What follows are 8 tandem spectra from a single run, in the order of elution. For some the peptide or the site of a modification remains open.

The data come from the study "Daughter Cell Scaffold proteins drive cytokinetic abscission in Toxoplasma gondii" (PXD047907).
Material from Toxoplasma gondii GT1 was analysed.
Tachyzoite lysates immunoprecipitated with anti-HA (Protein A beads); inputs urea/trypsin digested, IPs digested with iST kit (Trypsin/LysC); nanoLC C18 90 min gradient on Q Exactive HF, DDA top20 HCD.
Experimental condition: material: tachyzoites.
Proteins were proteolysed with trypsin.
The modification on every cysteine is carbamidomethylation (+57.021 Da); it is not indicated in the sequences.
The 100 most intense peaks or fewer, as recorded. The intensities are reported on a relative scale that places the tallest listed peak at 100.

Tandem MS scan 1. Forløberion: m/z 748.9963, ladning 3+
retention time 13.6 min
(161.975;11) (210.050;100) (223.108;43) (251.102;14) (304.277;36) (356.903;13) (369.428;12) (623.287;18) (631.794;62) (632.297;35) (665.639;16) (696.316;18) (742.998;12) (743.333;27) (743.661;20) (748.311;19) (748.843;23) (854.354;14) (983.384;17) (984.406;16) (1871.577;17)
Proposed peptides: {"SYGSSKEDEPPCPRPGCGHK": "60%"}
Labelled peaks: 223.108 a2, 251.102 b2, 623.287 y11-NH3++, 631.794 y11++, 632.297 y11++ 13C, 696.316 y12++, 742.998 p-H2O+++, 743.333 p-H2O+++ 13C, 743.661 p-H2O+++ 13C2, 854.354 b8, 983.384 b9

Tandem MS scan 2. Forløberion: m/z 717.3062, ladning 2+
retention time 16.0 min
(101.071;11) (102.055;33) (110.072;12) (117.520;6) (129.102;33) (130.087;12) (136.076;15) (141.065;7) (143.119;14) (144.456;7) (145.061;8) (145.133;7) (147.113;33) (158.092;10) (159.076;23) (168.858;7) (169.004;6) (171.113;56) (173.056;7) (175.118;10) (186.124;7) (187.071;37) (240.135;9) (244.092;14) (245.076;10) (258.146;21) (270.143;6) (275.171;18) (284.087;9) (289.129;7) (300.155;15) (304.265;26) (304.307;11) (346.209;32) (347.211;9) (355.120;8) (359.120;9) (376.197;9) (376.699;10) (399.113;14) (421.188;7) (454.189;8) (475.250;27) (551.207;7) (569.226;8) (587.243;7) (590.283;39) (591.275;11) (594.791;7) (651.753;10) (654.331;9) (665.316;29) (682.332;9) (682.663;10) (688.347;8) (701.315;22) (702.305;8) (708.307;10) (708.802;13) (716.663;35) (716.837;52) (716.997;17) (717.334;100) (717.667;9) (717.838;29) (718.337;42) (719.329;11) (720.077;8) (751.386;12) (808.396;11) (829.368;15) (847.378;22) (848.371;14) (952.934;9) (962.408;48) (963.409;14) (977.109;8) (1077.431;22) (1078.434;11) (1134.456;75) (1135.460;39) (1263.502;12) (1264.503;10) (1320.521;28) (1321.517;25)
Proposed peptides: {"LGEGDDEQDEAQK": "99%"}
Labelled peaks: 101.071 Imm-Q, 102.055 Imm-E, 129.102 y1-H2O, 130.087 y1-NH3, 143.119 a2, 145.061 GD-CO internal, 147.113 y1, 159.076 GE-CO internal, 171.113 b2, 173.056 GD internal, 187.071 GE internal, 244.092 QD internal, 245.076 DE internal, 258.146 y2-NH3, 275.171 y2, 300.155 b3, 346.209 y3, 347.211 y3 13C, 359.120 GEGD internal, 454.189 b5-H2O, 475.250 y4, 569.226 b6-H2O, 590.283 y5, 651.753 y12-H2O++, 701.315 y6-NH3, 708.307 p-H2O++, 708.802 p-NH3++, 829.368 y7-H2O, 847.378 y7, 962.408 y8, 963.409 y8 13C, 1077.431 y9, 1078.434 y9 13C, 1134.456 y10, 1135.460 y10 13C, 1263.502 y11, 1264.503 y11 13C, 1320.521 y12, 1321.517 y12 13C

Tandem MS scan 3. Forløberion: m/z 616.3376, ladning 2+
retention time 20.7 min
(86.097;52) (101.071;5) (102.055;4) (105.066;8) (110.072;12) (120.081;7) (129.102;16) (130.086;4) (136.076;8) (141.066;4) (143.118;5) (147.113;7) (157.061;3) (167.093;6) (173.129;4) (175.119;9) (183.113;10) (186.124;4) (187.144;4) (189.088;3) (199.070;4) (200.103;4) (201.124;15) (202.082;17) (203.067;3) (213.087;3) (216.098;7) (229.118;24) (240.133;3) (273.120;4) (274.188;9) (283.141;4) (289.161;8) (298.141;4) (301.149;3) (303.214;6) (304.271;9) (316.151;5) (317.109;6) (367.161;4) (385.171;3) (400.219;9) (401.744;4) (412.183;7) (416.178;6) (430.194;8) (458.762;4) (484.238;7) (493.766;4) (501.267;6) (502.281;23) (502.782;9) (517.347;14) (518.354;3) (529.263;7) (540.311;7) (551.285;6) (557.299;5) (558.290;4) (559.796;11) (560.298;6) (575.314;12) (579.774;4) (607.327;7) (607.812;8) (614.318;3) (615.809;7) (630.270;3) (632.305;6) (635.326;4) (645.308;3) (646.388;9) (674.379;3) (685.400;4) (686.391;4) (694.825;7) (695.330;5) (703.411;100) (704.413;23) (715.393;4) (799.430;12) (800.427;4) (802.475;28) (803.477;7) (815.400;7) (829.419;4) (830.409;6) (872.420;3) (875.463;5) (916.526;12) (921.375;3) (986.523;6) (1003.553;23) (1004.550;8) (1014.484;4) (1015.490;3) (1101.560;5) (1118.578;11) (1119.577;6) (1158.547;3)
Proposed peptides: {"IDSNVGETLRK": "99%"}
Labelled peaks: 86.097 Imm-L/I, 102.055 Imm-E, 129.102 y1-H2O, 130.086 y1-NH3, 147.113 y1, 201.124 a2, 202.082 SN internal, 203.067 DS internal, 229.118 b2, 283.141 SNV-H2O internal, 298.141 b3-H2O, 301.149 SNV internal, 303.214 y2, 316.151 b3, 317.109 DSN internal, 401.744 y7++, 412.183 b4-H2O, 416.178 DSNV internal, 430.194 b4, 458.762 y8++, 493.766 y9-NH3++, 501.267 a5, 502.281 y9++, 502.782 y9++ 13C, 517.347 y4, 518.354 y4 13C, 529.263 b5, 551.285 y10-NH3++, 559.796 y10++, 560.298 y10++ 13C, 607.327 p-H2O++, 646.388 y5, 685.400 y6-H2O, 686.391 y6-NH3, 703.411 y6, 704.413 y6 13C, 802.475 y7, 803.477 y7 13C, 916.526 y8, 986.523 y9-NH3, 1003.553 y9, 1004.550 y9 13C, 1101.560 y10-NH3, 1118.578 y10, 1119.577 y10 13C

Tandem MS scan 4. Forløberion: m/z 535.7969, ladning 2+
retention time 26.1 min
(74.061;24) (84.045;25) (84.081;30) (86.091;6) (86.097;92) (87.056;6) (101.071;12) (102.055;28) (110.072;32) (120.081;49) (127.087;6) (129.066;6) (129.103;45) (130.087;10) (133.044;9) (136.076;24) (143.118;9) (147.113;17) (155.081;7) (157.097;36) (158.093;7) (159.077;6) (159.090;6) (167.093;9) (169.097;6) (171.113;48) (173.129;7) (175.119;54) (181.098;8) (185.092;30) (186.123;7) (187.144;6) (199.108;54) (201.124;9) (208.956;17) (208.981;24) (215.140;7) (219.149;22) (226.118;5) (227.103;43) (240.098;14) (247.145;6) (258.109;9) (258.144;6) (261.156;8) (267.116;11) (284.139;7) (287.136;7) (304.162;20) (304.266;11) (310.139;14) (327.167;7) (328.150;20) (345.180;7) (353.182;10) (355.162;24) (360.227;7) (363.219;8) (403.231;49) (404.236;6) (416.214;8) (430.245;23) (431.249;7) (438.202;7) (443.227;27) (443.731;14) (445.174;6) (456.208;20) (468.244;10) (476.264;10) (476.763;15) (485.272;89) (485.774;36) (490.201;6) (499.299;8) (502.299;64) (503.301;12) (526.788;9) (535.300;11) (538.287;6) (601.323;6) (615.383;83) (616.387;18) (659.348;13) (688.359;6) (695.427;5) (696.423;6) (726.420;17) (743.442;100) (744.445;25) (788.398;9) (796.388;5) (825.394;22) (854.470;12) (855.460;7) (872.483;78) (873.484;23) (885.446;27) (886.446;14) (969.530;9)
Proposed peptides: {"TPEQLVVER": "99%"}
Labelled peaks: 74.061 a1, 84.045 Imm-E-H2O, 86.097 Imm-L/I, 101.071 Imm-Q, 102.055 Imm-E, 158.093 y1-NH3, 171.113 a2, 175.119 y1, 181.098 b2-H2O, 199.108 b2, 227.103 PE internal, 240.098 EQ-H2O internal, 258.109 EQ internal, 287.136 y2-NH3, 304.162 y2, 310.139 b3-H2O, 328.150 b3, 355.162 PEQ internal, 363.219 y6-H2O++, 403.231 y3, 404.236 y3 13C, 438.202 b4-H2O, 456.208 b4, 468.244 PEQL internal, 476.264 y8-H2O++, 476.763 y8-NH3++, 485.272 y8++, 485.774 y8++ 13C, 502.299 y4, 503.301 y4 13C, 526.788 p-H2O++, 615.383 y5, 616.387 y5 13C, 726.420 y6-NH3, 743.442 y6, 744.445 y6 13C, 854.470 y7-H2O, 855.460 y7-NH3, 872.483 y7, 873.484 y7 13C, 969.530 y8

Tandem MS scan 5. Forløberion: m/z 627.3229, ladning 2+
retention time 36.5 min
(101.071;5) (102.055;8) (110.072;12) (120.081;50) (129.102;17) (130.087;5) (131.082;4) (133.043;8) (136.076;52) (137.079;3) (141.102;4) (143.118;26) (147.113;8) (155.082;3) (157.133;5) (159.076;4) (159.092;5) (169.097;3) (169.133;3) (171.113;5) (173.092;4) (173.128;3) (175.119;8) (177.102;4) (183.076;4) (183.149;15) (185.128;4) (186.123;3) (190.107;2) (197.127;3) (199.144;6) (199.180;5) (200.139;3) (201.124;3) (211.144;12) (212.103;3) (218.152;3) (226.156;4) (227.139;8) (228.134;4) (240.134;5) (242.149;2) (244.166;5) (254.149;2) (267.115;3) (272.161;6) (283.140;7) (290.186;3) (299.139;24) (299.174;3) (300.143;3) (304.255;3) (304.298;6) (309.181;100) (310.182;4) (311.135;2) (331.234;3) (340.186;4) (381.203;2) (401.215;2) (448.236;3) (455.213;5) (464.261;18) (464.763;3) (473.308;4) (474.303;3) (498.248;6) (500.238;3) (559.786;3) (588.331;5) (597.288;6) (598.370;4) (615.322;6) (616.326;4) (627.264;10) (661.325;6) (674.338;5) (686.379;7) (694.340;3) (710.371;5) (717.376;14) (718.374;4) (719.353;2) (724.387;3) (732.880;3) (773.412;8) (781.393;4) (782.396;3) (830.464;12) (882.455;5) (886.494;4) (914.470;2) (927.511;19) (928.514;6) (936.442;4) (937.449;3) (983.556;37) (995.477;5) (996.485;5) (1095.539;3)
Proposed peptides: {"YYPLEDAALAK": "99%"}
Labelled peaks: 102.055 Imm-E, 129.102 y1-H2O, 130.087 y1-NH3, 136.076 Imm-Y, 137.079 Imm-Y 13C, 147.113 y1, 200.139 y2-H2O, 201.124 y2-NH3, 218.152 y2, 299.139 a2, 300.143 a2 13C, 331.234 y3, 340.186 PLE internal, 455.213 PLED internal, 464.261 y9++, 464.763 y9++ 13C, 473.308 y5, 588.331 y6, 597.288 PLEDAA internal, 717.376 y7, 718.374 y7 13C, 830.464 y8, 927.511 y9, 928.514 y9 13C

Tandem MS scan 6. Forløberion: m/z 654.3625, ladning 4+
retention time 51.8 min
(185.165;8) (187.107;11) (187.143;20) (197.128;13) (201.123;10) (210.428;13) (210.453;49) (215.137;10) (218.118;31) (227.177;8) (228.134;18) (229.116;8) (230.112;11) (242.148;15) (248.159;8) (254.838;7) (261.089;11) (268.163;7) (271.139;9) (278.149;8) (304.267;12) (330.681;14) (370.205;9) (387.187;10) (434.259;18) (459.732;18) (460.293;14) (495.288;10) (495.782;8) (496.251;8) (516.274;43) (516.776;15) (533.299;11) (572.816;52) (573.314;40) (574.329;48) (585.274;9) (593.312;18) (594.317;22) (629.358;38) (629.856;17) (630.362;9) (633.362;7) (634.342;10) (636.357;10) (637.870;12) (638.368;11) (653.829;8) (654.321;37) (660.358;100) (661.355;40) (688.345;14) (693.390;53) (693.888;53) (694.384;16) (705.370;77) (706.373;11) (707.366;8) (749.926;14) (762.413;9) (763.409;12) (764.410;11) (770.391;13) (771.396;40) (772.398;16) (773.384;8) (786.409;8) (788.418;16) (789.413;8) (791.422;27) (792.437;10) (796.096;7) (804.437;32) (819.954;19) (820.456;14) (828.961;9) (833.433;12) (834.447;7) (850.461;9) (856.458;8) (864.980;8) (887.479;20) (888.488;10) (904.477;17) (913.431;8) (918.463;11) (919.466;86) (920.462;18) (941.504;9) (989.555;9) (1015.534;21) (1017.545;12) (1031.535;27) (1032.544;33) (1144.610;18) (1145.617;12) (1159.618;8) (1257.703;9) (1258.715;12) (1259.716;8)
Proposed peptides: {"VSSHWLHALLLQLTGAVQPESVTK": "99%"}
Labelled peaks: 187.107 b2, 228.134 GAV internal, 230.112 TGA internal, 248.159 y2, 330.681 y6++, 434.259 y4, 459.732 b8++, 516.274 b9++, 516.776 b9++ 13C, 572.816 b10++, 573.314 b10++ 13C, 629.358 b11++, 629.856 b11++ 13C, 630.362 b11++ 13C2, 660.358 y6, 661.355 y6 13C, 693.390 b12++, 693.888 b12++ 13C, 694.384 b12++ 13C2, 749.926 b13++, 770.391 y7-H2O, 771.396 y7-NH3, 772.398 y7-NH3 13C, 788.418 y7, 819.954 b15-H2O++, 820.456 b15-H2O++ 13C, 828.961 b15++, 887.479 y8, 888.488 y8 13C, 918.463 b8, 1015.534 y10, 1031.535 b9, 1144.610 b10, 1145.617 b10 13C, 1257.703 b11, 1258.715 b11 13C, 1259.716 b11 13C2
Likely also present: EMIQTGISAIDVMNSVVR/3 at m/z 655.00, with 261.089 b2, 574.329 y5, 705.370 y6, 773.384 b7, 804.437 y7, 919.466 y8, 1032.544 y9

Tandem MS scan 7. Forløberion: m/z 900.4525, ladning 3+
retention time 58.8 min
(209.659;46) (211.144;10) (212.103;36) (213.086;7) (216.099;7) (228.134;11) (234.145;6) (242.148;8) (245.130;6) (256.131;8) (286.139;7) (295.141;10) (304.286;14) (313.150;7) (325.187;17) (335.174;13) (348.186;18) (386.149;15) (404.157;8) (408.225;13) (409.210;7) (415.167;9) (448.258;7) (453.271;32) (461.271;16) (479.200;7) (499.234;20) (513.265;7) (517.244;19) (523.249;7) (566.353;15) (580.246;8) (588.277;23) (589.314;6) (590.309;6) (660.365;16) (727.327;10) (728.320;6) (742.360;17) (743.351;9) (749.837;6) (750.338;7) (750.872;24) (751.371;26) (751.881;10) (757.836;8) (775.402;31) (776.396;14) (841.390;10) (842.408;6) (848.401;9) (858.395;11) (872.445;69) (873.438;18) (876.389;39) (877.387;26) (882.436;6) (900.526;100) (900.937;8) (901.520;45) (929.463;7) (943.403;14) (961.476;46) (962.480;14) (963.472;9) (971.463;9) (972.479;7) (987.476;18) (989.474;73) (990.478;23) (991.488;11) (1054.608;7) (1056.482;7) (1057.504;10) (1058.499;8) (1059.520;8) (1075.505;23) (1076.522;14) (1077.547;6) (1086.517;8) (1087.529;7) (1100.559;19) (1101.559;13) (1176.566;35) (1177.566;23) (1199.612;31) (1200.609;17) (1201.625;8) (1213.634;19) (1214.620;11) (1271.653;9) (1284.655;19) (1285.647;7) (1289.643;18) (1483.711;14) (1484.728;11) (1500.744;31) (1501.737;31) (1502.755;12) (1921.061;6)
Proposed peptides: {"LPEGMSFGGIPIPNLTNWDAQLNSK": "99%"}
Labelled peaks: 211.144 b2, 228.134 GGI internal, 234.145 y2, 325.187 IPN internal, 348.186 y3, 415.167 PEGM internal, 461.271 y4, 660.365 y6, 742.360 y13-NH3++, 750.872 y13++, 751.371 y13++ 13C, 775.402 y7, 848.401 a9, 876.389 b9, 877.387 b9 13C, 961.476 y8, 962.480 y8 13C, 971.463 b10-H2O, 989.474 b10, 990.478 b10 13C, 991.488 b10 13C2, 1057.504 y9-H2O, 1058.499 y9-H2O 13C, 1075.505 y9, 1077.547 y20-H2O++, 1086.517 b11, 1087.529 b11 13C, 1176.566 y10, 1177.566 y10 13C, 1199.612 b12, 1200.609 b12 13C, 1271.653 y11-H2O, 1289.643 y11, 1483.711 y13-NH3, 1500.744 y13, 1501.737 y13 13C

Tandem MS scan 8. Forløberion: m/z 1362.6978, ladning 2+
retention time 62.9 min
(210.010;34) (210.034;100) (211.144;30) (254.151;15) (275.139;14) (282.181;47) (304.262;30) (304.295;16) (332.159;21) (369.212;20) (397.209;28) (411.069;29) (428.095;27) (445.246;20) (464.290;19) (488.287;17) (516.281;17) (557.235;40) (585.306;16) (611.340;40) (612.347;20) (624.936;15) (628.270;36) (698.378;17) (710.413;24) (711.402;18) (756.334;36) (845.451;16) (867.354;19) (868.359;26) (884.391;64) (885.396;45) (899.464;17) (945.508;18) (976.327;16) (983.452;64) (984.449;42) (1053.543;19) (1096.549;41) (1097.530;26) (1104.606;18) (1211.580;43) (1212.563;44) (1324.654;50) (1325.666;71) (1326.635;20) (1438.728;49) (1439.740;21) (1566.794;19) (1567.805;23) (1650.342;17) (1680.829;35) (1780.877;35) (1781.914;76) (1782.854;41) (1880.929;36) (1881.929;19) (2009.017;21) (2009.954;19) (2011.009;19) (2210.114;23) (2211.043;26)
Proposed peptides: {"AYPLASLEVTNQILDIVQQACSYK": "99%"}
Labelled peaks: 282.181 PLA internal, 332.159 b3, 369.212 PLAS internal, 397.209 y3, 445.246 b4, 488.287 a5, 516.281 b5, 557.235 y4, 585.306 b6-H2O, 611.340 PLASLE internal, 612.347 PLASLE internal 13C, 628.270 y5, 698.378 b7-H2O, 756.334 y6, 845.451 b8, 867.354 y7-NH3, 884.391 y7, 885.396 y7 13C, 983.452 y8, 984.449 y8 13C, 1096.549 y9, 1211.580 y10, 1324.654 y11, 1325.666 y11 13C, 1780.877 y15, 2009.017 y17